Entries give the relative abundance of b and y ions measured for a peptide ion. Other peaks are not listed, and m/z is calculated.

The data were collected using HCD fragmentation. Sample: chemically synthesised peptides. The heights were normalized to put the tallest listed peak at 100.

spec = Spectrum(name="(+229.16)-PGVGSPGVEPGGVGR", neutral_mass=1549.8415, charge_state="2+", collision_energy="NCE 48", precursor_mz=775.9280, mass=np.array([175.119, 232.140, 327.223, 331.209, 384.244, 388.230, 445.252, 483.313, 540.334, 542.305, 627.366, 671.347, 724.419, 770.416, 781.441, 827.437, 880.509, 924.490, 1009.552, 1011.522, 1068.543, 1224.633]), y=np.array([52, 14, 4, 7, 70, 10, 6, 27, 28, 100, 27, 2, 1, 2, 21, 2, 5, 9, 2, 1, 3, 1]), annotation=["y1+", "y2+", "b1+", "y3+", "b2+", "y4+", "y5+", "b3+", "b4+", "y6+", "b5+", "y7+", "b6+", "y8+", "b7+", "y9+", "b8+", "y10+", "b9+", "y11+", "y12+", "y14+"])

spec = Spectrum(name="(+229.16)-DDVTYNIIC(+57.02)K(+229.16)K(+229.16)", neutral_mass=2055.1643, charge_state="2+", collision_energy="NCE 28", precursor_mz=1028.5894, mass=np.array([345.197, 376.276, 460.224, 559.292, 660.340, 698.923, 733.534, 749.447, 798.981, 823.404, 840.955, 856.495, 893.564, 937.446, 1006.648, 1050.531, 1119.732, 1163.615, 1233.775, 1396.839, 1497.886, 1596.955]), y=np.array([37, 40, 88, 43, 38, 8, 14, 21, 65, 27, 40, 100, 51, 26, 57, 33, 14, 14, 23, 15, 19, 10]), annotation=["b1+", "y1+", "b2+", "b3+", "b4+", "y7++", "y2+", "y8++", "y9++", "b5+", "b10++", "y10++", "y3+", "b6+", "y4+", "b7+", "y5+", "b8+", "y6+", "y7+", "y8+", "y9+"])

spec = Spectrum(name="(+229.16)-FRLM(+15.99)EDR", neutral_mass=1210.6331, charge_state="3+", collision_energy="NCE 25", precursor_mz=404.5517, mass=np.array([175.119, 267.173, 283.616, 290.146, 323.716, 340.158, 377.239, 397.233, 418.208, 419.188, 461.755, 519.268, 566.224, 646.424, 679.308]), y=np.array([100, 22, 4, 53, 3, 6, 8, 7, 2, 38, 35, 87, 13, 1, 4]), annotation=["y1+", "b2++", "y4++", "y2+", "b3++", "y5++", "b1+", "b4++", "y6++", "y3+", "b5++", "b6++", "y4+", "b3+", "y5+"])

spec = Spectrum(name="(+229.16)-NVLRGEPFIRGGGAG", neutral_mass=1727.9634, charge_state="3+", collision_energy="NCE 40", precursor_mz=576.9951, mass=np.array([147.076, 204.098, 318.141, 344.213, 356.737, 385.248, 416.227, 443.282, 449.769, 474.242, 498.295, 556.366, 571.830, 587.326, 628.372, 643.852, 693.386, 734.394, 831.447, 898.531, 960.490, 1017.511]), y=np.array([23, 6, 3, 54, 23, 6, 11, 97, 63, 11, 23, 37, 54, 26, 20, 3, 6, 26, 100, 3, 6, 26]), annotation=["y2+", "y3+", "y5+", "b1+", "b4++", "b5++", "y9++", "b2+", "b6++", "y6+", "b7++", "b3+", "b8++", "y7+", "b9++", "y13++", "y14++", "y8+", "y9+", "b6+", "y10+", "y11+"])

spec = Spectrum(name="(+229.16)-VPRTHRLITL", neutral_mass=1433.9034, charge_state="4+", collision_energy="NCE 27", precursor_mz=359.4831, mass=np.array([132.102, 233.150, 291.700, 326.205, 329.239, 363.900, 401.594, 410.753, 435.277, 488.804, 545.346, 553.843, 601.888]), y=np.array([27, 9, 6, 67, 3, 50, 74, 2, 100, 4, 2, 1, 2]), annotation=["y1+", "y2+", "b3++", "b6+++", "b1+", "b7+++", "b8+++", "b5++", "b9+++", "b6++", "b7++", "y9++", "b8++"])

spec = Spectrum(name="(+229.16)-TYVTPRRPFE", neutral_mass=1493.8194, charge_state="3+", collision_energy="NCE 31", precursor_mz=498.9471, mass=np.array([148.060, 295.129, 331.218, 392.182, 401.222, 474.279, 494.281, 548.283, 552.330, 582.812, 593.350, 694.397]), y=np.array([17, 3, 11, 10, 11, 5, 100, 7, 12, 8, 72, 16]), annotation=["y1+", "y2+", "b1+", "y3+", "y6++", "b6++", "b2+", "y4+", "b7++", "y9++", "b3+", "b4+"])

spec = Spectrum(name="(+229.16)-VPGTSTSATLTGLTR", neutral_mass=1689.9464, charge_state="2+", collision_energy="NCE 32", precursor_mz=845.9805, mass=np.array([175.119, 276.167, 329.239, 426.291, 446.272, 547.320, 584.361, 660.404, 671.393, 681.865, 761.452, 832.489, 859.472, 919.521, 930.509, 1020.568, 1031.557, 1107.600, 1144.641, 1208.648, 1245.689, 1265.670, 1302.710, 1362.722, 1516.842]), y=np.array([7, 1, 91, 1, 2, 2, 2, 2, 2, 15, 2, 3, 1, 5, 2, 3, 3, 5, 1, 2, 1, 5, 2, 100, 2]), annotation=["y1+", "y2+", "b1+", "b2+", "y4+", "y5+", "b4+", "y6+", "b5+", "y14++", "y7+", "y8+", "b7+", "y9+", "b8+", "y10+", "b9+", "y11+", "b10+", "y12+", "b11+", "y13+", "b12+", "y14+", "b14+"])

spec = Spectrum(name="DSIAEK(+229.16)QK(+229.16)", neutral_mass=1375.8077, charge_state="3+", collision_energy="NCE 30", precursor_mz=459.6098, mass=np.array([203.066, 316.150, 376.276, 387.187, 431.300, 495.821, 504.334, 531.340, 587.882]), y=np.array([6, 7, 18, 4, 26, 44, 13, 100, 15]), annotation=["b2+", "b3+", "y1+", "b4+", "y3++", "y4++", "y2+", "y5++", "y6++"])

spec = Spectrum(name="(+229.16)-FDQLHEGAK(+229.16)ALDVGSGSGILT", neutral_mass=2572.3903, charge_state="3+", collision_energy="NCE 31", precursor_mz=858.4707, mass=np.array([120.066, 233.150, 435.737, 492.266, 500.258, 528.769, 564.288, 620.324, 733.408, 742.917, 778.435, 790.430, 834.977, 870.467, 892.491, 942.025, 970.536, 999.510, 1014.052, 1042.562, 1086.078, 1114.589, 1171.131]), y=np.array([3, 44, 25, 25, 25, 6, 6, 9, 34, 31, 25, 3, 31, 9, 87, 31, 16, 6, 6, 12, 9, 100, 34]), annotation=["y1+", "y2+", "b5++", "b2+", "b6++", "b7++", "b8++", "b3+", "b4+", "b9++", "b10++", "y9+", "b11++", "b5+", "b12++", "b13++", "b14++", "b6+", "b15++", "b16++", "b17++", "b18++", "b19++"])

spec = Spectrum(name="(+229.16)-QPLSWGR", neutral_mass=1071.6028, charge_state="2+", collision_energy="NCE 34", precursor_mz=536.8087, mass=np.array([175.119, 232.140, 358.198, 358.229, 418.220, 455.282, 505.252, 568.366, 618.336, 655.398, 715.389, 841.477]), y=np.array([57, 9, 5, 100, 6, 5, 10, 28, 6, 32, 96, 8]), annotation=["y1+", "y2+", "y6++", "b1+", "y3+", "b2+", "y4+", "b3+", "y5+", "b4+", "y6+", "b5+"])

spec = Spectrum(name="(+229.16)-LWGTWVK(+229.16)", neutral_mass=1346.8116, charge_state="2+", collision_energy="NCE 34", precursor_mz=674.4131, mass=np.array([343.254, 376.276, 475.344, 529.334, 586.355, 661.423, 687.403, 762.471, 819.493, 873.482, 972.550, 1005.572]), y=np.array([100, 57, 23, 27, 13, 21, 17, 10, 27, 10, 10, 34]), annotation=["b1+", "y1+", "y2+", "b2+", "b3+", "y3+", "b4+", "y4+", "y5+", "b5+", "b6+", "y6+"])